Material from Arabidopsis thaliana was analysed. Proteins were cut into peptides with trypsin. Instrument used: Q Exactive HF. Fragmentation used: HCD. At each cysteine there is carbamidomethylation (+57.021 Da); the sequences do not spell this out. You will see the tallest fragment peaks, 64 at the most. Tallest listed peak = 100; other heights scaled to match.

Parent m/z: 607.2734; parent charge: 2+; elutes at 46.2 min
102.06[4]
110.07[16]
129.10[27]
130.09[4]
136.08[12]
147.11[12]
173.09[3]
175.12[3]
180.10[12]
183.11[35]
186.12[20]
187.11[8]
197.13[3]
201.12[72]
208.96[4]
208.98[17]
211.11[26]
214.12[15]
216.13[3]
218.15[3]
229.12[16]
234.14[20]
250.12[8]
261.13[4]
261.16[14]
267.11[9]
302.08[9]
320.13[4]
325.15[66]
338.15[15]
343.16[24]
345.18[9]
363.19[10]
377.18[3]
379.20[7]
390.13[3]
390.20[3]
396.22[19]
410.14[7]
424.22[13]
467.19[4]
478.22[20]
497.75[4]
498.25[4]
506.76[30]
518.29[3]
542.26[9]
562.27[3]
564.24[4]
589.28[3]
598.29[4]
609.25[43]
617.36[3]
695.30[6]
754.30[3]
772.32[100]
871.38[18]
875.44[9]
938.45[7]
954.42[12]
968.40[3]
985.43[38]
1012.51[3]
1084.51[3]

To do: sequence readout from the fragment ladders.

Precursor neutral mass is 1212.532 Da (m/z 607.2734, charge state 2+).

For the y series, read from the C-terminus and start from water plus a proton (19.018):
y1 147.11: +128.09 = K
y2 234.14: +87.03 = S
y3 363.19: +129.05 = E
y4 478.22: +115.03 = D
y5 609.25: +131.03 = M
y6 772.32: +163.07 = Y
y7 871.38: +99.06 = V
y8 985.43: +114.05 = N
y9 1084.51: +99.08 = V
Remaining mass between the last y ion and MH+: 129.03 = E

The b series goes from the N-terminus, and its starting value is a proton (1.007):
b2 229.12: +228.11 = a gap that fits D + L/I, or E + V, or M + P (order open)
b3 343.16: +114.04 = N

The peptide EVNVYMDESK is the match, with a theoretical mass of 1212.533 Da.

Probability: 99%
Identified fragments:
ion	m/z
y6	772.32
a2	201.12
b3-H2O	325.15
y5	609.25
y8	985.43
y1-H2O	129.10
b2-H2O	211.11
b3	343.16
y4	478.22
internal-VN-CO	186.12
y2	234.14
y7	871.38
b2	229.12
internal-VN	214.12
b4-H2O	424.22
Y immonium	136.08
y1	147.11
y3	363.19
y3-H2O	345.18
internal-YMD	410.14
a1	102.06
y1-NH3	130.09
y2-H2O	216.13
y9	1084.51
internal-NVY	377.18
y6-H2O	754.30
y8-NH3	968.40